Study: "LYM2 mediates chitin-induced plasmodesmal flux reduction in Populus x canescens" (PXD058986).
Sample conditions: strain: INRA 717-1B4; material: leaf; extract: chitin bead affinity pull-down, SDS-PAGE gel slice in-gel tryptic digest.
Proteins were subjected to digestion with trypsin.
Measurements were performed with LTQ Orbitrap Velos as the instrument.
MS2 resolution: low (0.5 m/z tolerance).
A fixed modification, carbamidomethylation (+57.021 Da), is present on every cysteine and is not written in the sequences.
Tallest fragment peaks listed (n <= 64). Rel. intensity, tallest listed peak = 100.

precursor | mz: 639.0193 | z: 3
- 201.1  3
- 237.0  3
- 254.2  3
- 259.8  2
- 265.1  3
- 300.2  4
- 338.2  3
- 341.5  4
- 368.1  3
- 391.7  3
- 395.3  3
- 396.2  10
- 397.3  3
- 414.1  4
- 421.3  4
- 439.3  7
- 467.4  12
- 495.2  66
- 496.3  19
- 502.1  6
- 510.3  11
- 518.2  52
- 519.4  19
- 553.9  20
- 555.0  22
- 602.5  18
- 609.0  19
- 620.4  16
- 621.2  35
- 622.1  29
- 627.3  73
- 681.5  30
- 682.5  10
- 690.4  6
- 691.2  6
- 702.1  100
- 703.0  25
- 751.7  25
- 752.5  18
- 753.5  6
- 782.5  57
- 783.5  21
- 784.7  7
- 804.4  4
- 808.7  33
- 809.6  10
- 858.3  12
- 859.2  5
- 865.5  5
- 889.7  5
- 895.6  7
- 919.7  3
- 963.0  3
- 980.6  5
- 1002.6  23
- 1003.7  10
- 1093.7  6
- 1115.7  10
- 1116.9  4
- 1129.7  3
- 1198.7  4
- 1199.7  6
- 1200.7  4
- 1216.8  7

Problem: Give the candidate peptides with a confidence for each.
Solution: EAVNVSLGHLLTYPFVR
Match probability: 0.99

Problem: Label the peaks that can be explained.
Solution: 421.3 [y3]; 518.2 [y4]; 259.8 [y4^2]; 681.5 [y5]; 782.5 [y6]; 895.6 [y7]; 702.1 [y12^2]; 751.7 [y13^2]; 808.7 [y14^2]; 858.3 [y15^2]; 201.1 [b2]; 300.2 [b3]; 414.1 [b4]; 396.2 [b4-18]; 495.2 [b5-18]; 1002.6 [b10-18]; 1115.7 [b11-18]; 1216.8 [b12-18]; 609.0 [b12-18^2]; 496.3 [b5-18 iso1]; 519.4 [y4 iso1]; 682.5 [y5 iso1]; 783.5 [y6 iso1]; 1003.7 [b10-18 iso1]; 1116.9 [b11-18 iso1]

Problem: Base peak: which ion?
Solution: What appears at m/z 702.1 is y12^2, namely the last 12 residues (SLGHLLTYPFVR), charge 2+.

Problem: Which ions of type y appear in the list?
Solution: y3, y4, y5, y6, y7, y12, y13, y14 and y15.

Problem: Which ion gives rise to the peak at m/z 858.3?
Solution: m/z 858.3 corresponds to y15^2, i.e. the last 15 residues (VNVSLGHLLTYPFVR), charge 2+.

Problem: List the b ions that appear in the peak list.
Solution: b2, b3 and b4.